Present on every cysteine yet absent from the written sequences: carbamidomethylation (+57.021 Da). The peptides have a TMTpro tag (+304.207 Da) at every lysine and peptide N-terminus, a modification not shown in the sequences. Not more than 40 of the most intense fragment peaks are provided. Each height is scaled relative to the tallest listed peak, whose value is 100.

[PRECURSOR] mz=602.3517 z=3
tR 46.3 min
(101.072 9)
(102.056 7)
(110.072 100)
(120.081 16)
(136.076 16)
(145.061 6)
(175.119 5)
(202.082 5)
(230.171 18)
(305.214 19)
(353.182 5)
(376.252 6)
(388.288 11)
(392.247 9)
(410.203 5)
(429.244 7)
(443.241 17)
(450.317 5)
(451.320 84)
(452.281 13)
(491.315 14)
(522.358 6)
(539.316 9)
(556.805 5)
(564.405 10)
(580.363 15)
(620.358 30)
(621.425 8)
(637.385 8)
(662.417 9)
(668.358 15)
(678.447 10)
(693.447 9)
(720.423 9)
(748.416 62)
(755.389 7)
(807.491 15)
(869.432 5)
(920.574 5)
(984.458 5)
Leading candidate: SVEQHLNLEK
Estimated probability: 99%
Formula: C67[13C]14H135N17[15N]4O24 | Matched intensity: 68% | Bonds covered: 9 of 9 | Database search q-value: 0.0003 | Observed mass: 1804.033 Da | Order not shown by the fragments: none
Fragment annotation:
immonium Q: 101.07
immonium E: 102.06
immonium H: 110.07
cleaved tag: 305.21
b1: 392.25
b5 2+: 443.24
y1: 451.32
y5-NH3 2+: 452.28
b2: 491.32
b7 2+: 556.81
y2: 580.36
b3: 620.36
y3: 693.45
a4: 720.42
b4: 748.42
y4: 807.49
y5: 920.57
Apparently also in the isolation window: FSESGGDGSGGIK [z=3] - b2 539.32, y2 564.41, y3 621.43, b3 668.36, y4 678.45, b4 755.39, b6 869.43, b7 984.46

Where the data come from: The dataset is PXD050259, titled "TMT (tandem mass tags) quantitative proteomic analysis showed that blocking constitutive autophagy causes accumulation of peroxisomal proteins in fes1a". Source species: Arabidopsis thaliana. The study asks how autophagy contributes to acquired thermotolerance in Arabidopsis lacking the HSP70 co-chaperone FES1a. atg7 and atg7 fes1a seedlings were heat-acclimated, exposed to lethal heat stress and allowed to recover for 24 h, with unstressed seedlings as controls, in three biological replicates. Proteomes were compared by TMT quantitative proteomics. Recorded for this sample: material: seedlings; medium: MS solid medium. Peptides were produced with trypsin as the protease. These are HCD spectra acquired on Q Exactive HF.